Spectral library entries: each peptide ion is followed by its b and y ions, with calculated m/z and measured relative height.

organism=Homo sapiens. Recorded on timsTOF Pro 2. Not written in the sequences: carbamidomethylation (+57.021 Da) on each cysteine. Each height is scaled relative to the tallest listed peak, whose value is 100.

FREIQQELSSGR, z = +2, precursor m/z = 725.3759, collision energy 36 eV
> 406.204 <100> (y4)
> 519.289 <58> (y5)
> 674.362 <43> (b5)
> 776.390 <64> (y7)
> 904.448 <91> (y8)
> 1017.532 <57> (y9)

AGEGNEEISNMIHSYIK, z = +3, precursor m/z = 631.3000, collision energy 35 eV
> 423.260 <60> (y3)
> 510.292 <65> (y4)
> 546.779 <70> (y9++)
> 603.321 <39> (y10++)
> 647.351 <73> (y5)
> 667.842 <96> (y11++)
> 760.435 <100> (y6)
> 817.896 <11> (y14++)
> 873.394 <23> (b16++)
> 1005.519 <25> (y8)
> 1092.551 <27> (y9)

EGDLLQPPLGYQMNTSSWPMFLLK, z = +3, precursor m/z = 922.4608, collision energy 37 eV
> 302.098 <53> (b3)
> 415.182 <27> (b4)
> 528.266 <6> (b5)
> 656.325 <100> (b6)
> 748.443 <25> (y6)
> 753.378 <38> (b7)
> 850.430 <52> (b8)
> 934.522 <37> (y7)
> 963.515 <28> (b9)
> 1007.002 <67> (y17++)
> 1020.536 <17> (b10)
> 1055.529 <36> (y18++)
> 1108.586 <51> (y9)
> 1209.634 <6> (y10)
> 1323.677 <16> (y11)
> 1454.717 <7> (y12)

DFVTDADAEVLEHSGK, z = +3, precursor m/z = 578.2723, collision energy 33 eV
> 263.103 <100> (b2)
> 291.166 <55> (y3)
> 385.214 <64> (y7++)
> 428.225 <8> (y4)
> 557.268 <59> (y5)
> 670.352 <51> (y6)
> 686.323 <42> (y13++)
> 769.420 <44> (y7)
> 898.463 <55> (y8)
> 969.500 <55> (y9)
> 1084.527 <18> (y10)
> 1155.564 <41> (y11)
> 1270.591 <91> (y12)
> 1371.639 <31> (y13)

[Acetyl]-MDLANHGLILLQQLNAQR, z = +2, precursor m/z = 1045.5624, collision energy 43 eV
> 601.342 <80> (y5)
> 724.308 <39> (b6)
> 729.400 <98> (y6)
> 970.543 <100> (y8)
> 1007.498 <88> (b9)
> 1120.582 <88> (b10)
> 1196.711 <86> (y10)

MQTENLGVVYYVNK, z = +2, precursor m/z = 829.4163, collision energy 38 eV
> 360.224 <100> (y3)
> 686.351 <71> (y5)
> 717.324 <74> (b6)
> 785.419 <75> (y6)
> 873.413 <73> (b8)
> 941.509 <48> (y8)
> 1297.679 <54> (y11)

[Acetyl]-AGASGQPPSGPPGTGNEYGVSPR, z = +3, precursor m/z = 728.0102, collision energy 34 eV
> 359.204 <94> (y3)
> 617.297 <93> (y12++)
> 665.823 <47> (y13++)
> 708.331 <13> (b8)
> 786.376 <100> (y16++)
> 949.437 <58> (b11)
> 978.464 <40> (y9)
> 1034.988 <93> (y22++)
> 1204.559 <46> (b14)